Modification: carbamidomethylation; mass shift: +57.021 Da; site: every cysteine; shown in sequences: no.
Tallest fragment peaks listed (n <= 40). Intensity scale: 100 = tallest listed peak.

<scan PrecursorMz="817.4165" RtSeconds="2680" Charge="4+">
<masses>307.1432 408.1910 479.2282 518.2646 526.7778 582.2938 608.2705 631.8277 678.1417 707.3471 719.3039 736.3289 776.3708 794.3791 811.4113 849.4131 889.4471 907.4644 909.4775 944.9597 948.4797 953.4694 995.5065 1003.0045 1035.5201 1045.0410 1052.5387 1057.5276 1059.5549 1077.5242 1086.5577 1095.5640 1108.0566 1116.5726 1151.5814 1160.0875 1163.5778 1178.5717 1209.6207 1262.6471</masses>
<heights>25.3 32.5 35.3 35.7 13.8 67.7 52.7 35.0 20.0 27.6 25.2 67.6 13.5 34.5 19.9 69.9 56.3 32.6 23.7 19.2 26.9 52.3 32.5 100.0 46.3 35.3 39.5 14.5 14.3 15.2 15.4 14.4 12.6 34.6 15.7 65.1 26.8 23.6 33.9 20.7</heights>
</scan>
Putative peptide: AAQVHAESLQQVVQSQREVTEVLQEATCK
Confidence: very strong, 99%
Monoisotopic mass: 3265.6361 Da
Precursor mass error: +0.2 ppm
Explained intensity: 92%
Bonds covered: 18 of 28
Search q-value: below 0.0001
Source protein: Centrosome-associated protein 350 (CEP350, Q5VT06)
Residues: 1405-1433
Observed mass: 3265.637 Da
Peak annotations:
| m/z | ion |
|---|---|
| 307.1432 | y2 |
| 408.1910 | y3 |
| 479.2282 | y4 |
| 518.2646 | b10^2 |
| 582.2938 | b11^2 |
| 608.2705 | y5 |
| 631.8277 | b12^2 |
| 707.3471 | b7 |
| 719.3039 | y6-NH3 |
| 736.3289 | y6 |
| 776.3708 | b8-H2O |
| 794.3791 | b8 |
| 849.4131 | y7 |
| 889.4471 | y15^2 |
| 907.4644 | b9 |
| 944.9597 | y16-NH3^2 |
| 948.4797 | y8 |
| 953.4694 | y16^2 |
| 995.5065 | b18^2 |
| 1003.0045 | y17^2 |
| 1035.5201 | b10 |
| 1045.0410 | b19^2 |
| 1052.5387 | y18^2 |
| 1077.5242 | y9 |
| 1086.5577 | b20-H2O^2 |
| 1095.5640 | b20^2 |
| 1108.0566 | y19-NH3^2 |
| 1116.5726 | y19^2 |
| 1151.5814 | b21-NH3^2 |
| 1160.0875 | b21^2 |
| 1163.5778 | b11 |
| 1178.5717 | y10 |
| 1209.6207 | b22^2 |
| 1262.6471 | b12 |

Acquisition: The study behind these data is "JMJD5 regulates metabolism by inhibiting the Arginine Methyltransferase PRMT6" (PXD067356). Species in the dataset: Homo sapiens and Mus musculus. The sample: genotype: JMJD5 catalytically dead mutant. The proteins had been digested by trypsin. Recorded with HCD fragmentation (instrument: Orbitrap Fusion Lumos).